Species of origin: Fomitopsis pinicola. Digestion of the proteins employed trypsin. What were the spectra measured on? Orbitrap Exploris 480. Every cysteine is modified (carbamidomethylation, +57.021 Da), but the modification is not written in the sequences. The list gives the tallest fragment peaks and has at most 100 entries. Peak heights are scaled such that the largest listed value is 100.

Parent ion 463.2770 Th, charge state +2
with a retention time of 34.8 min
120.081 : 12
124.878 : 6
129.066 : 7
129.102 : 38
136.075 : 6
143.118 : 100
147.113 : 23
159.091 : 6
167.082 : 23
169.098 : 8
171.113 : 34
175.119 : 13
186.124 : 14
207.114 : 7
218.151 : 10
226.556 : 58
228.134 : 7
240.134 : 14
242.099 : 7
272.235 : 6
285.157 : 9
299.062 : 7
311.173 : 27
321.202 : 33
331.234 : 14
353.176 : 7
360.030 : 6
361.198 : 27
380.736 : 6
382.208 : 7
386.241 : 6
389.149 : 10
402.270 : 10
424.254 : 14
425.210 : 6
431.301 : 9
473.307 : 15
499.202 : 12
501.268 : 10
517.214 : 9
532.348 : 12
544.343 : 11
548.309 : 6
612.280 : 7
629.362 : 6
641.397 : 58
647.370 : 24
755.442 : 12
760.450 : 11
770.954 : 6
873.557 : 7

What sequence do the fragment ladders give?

Converting the precursor at m/z 463.2770 (2+) to neutral mass gives 924.539 Da.

y ions read from the C-terminal end; the starting point is water plus a proton (19.018):
y1 147.113: +128.095 = K
y2 218.151: +71.038 = A
y3 331.234: +113.083 = L/I
y4 402.270: +71.036 = A
y5 473.307: +71.037 = A
y6 544.343: +71.036 = A
y7 641.397: +97.054 = P
y8 755.442: +114.045 = N
MH+ minus the last y ion: 170.10 = a gap (could be A + V, or G + L/I, in either order)

b fragments, read from the N-terminus, starting with one proton (1.007):
b2 171.113: +170.106 = a gap (could be A + V, or G + L/I, in either order)
b3 285.157: +114.044 = N
b4 382.208: +97.051 = P

So far the sequence reads (170.106 Da)NPAAALAK, with masses in place of the unread parts. Each L may be isoleucine.

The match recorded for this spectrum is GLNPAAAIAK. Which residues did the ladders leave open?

170.106 Da is GL, whose residues add up to 170.106.
Its calculated mass is 924.539 Da, and the precursor gives 924.539.

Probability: 99%
Labelled peaks: y1 (147.113); y2 (218.151); y3 (331.234); y4 (402.270); y5 (473.307); y6 (544.343); y7 (641.397); y7 2+ (321.202); y8 (755.442); b2 (171.113); b3 (285.157); b4 (382.208); y1-H2O (129.102); a2 (143.118); int(PA) (169.098); int(LN) (228.134); int(PAA) (240.134); int(PAAA) (311.173); int(PAAAI) (424.254)